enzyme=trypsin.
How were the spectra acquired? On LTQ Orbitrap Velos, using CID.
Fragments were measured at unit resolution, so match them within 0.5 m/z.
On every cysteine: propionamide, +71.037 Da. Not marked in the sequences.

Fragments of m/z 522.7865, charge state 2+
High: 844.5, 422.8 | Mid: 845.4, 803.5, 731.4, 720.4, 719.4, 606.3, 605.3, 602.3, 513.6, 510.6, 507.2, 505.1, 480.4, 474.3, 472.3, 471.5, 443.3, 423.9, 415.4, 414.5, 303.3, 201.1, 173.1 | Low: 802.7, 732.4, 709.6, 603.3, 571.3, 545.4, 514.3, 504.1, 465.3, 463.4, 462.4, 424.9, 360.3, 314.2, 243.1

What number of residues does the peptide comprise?
Number of residues: 10.

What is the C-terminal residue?
Arginine [R].

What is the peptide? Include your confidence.
- TVIEGAGELR 99%

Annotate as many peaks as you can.
844.5 (y8) | 422.8 (y8++) | 602.3 (y6) | 731.4 (y7) | 474.3 (y4) | 472.3 (y9++ or a5) | 845.4 (y8 iso1) | 201.1 (b2) | 443.3 (b4) | 173.1 (a2) | 545.4 (y5) | 314.2 (b3) | 571.3 (b6) | 603.3 (y6 iso1) | 463.4 (y9-H2O++) | 732.4 (y7 iso1)

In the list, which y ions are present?
y4, y5, y6, y7 and y8.

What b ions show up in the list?
b2, b3, b4 and b6.

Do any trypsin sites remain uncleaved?
It has none.

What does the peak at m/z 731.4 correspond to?
The signal at m/z 731.4 is annotated y7: the last 7 residues (EGAGELR), charge 1+.